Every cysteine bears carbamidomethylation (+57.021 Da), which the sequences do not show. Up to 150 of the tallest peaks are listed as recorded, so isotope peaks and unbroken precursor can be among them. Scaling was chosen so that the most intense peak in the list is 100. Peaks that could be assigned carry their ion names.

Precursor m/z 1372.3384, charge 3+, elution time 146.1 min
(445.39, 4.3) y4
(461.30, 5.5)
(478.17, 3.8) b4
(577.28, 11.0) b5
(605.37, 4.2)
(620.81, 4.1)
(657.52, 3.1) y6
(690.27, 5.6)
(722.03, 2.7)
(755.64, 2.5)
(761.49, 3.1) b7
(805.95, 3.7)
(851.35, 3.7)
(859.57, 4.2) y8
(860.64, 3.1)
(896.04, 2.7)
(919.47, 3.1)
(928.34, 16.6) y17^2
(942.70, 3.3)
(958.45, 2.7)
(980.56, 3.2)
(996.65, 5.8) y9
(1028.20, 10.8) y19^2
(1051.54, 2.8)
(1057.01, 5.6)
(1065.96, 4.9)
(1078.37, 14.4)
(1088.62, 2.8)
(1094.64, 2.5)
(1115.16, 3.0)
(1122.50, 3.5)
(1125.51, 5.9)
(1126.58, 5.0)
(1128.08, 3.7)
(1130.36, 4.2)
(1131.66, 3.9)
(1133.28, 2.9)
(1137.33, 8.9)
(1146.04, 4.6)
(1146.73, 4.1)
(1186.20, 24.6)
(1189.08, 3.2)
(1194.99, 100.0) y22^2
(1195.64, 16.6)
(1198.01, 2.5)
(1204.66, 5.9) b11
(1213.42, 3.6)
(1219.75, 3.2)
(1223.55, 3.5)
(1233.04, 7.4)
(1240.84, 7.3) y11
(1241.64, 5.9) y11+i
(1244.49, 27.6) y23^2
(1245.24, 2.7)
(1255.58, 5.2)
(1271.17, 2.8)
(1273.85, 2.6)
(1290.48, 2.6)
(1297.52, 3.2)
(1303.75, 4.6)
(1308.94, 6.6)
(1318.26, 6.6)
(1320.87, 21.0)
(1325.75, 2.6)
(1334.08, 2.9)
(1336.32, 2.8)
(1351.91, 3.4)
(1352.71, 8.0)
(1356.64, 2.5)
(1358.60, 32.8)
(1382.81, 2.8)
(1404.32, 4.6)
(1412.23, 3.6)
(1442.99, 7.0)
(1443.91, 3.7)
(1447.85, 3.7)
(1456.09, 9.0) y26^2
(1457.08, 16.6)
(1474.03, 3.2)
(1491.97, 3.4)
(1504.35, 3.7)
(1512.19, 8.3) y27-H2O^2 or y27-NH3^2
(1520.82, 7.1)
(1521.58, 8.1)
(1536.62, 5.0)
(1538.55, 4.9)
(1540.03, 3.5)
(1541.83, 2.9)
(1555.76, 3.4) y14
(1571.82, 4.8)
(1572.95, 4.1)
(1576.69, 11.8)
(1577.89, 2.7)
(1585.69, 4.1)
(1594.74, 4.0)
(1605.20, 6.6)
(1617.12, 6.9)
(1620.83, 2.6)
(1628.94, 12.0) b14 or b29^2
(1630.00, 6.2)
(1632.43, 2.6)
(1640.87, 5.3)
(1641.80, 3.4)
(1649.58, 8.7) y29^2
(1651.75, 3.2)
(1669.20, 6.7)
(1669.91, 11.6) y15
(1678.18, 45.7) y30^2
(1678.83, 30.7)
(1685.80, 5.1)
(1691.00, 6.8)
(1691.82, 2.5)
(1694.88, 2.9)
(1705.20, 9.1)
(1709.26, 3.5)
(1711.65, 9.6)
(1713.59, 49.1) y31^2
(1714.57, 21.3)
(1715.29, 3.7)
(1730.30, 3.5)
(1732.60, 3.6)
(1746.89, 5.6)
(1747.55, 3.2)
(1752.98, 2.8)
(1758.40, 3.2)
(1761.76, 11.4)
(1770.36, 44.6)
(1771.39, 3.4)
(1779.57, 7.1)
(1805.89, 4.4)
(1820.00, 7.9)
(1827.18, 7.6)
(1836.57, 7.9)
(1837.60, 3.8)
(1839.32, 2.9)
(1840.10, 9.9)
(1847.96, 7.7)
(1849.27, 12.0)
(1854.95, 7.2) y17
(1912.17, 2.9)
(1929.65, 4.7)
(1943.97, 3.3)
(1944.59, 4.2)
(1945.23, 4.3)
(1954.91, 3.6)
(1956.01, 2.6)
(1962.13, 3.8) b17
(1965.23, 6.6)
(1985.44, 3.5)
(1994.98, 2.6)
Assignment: [Carbamyl]-LYTGVLAGEQEYNFVPHVTVGQNLSDDEHSDVLGQLK (confidence 85%)
Mods: carbamylation on the N-terminus | Precursor mass error: +0.3 ppm | Explained intensity: 33% | From protein: Putative phosphoesterase YjcG (yjcG, O31629) | Taxon: Bacillus subtilis | Neutral mass: 4113.993 Da | Stretches of unproven order: L1-G4, E9-E11, Y12-F14, P16-H17, T19-V20, G21-Q22, L24-D26, D27-E28, S30-D31, V32-L33, G34-K37

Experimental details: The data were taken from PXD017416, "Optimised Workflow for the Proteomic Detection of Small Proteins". Origin (species): Bacillus subtilis subsp. subtilis str. 168. Recorded for this sample: strain: 168 trp+; material: cells; extract: Lys-C digest; method: LTQ Orbitrap Elite, CID. Peptides were fragmented with CID. The fragment scans are low resolution (about ±0.5 m/z).